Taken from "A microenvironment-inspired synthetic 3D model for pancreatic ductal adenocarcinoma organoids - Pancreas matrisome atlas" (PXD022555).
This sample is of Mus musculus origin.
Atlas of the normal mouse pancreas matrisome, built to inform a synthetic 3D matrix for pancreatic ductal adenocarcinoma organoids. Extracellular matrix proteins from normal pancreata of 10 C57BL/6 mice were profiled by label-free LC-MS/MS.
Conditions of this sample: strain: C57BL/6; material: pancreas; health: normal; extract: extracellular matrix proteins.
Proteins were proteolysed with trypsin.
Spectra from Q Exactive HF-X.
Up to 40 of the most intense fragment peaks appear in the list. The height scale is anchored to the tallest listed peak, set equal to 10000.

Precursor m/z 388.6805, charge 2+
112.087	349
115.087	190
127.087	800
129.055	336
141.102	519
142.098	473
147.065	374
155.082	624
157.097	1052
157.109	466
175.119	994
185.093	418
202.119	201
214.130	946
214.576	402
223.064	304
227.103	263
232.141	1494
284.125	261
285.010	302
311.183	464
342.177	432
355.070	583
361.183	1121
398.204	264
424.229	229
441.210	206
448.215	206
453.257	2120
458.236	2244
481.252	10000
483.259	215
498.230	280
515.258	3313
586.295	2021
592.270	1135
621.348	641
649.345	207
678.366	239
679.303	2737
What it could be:
* PSGSSGER 99%
Formula: C29H49N11O14
Theoretical neutral mass: 775.3460 Da
Matched intensity: 22%
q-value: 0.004
Protein match: Collagen alpha-1(I) chain (Col1a1, P11087)
Location: 976-983
Specificity: one end was not made by the enzyme
Peak annotations:
112.087	349 = immonium R-NH3
115.087	190 = ?
127.087	800 = ?
129.055	336 = ?
141.102	519 = ?
142.098	473 = ?
147.065	374 = ?
155.082	624 = ?
157.097	1052 = a2
157.109	466 = y1-H2O
175.119	994 = y1
185.093	418 = b2
202.119	201 = ?
214.130	946 = ?
214.576	402 = ?
223.064	304 = ?
227.103	263 = ?
232.141	1494 = ?
284.125	261 = ?
285.010	302 = ?
311.183	464 = ?
342.177	432 = ?
355.070	583 = ?
361.183	1121 = y3
398.204	264 = ?
424.229	229 = ?
441.210	206 = ?
448.215	206 = y4
453.257	2120 = ?
458.236	2244 = ?
481.252	10000 = ?
483.259	215 = ?
498.230	280 = ?
515.258	3313 = ?
586.295	2021 = ?
592.270	1135 = y6
621.348	641 = ?
649.345	207 = ?
678.366	239 = ?
679.303	2737 = y7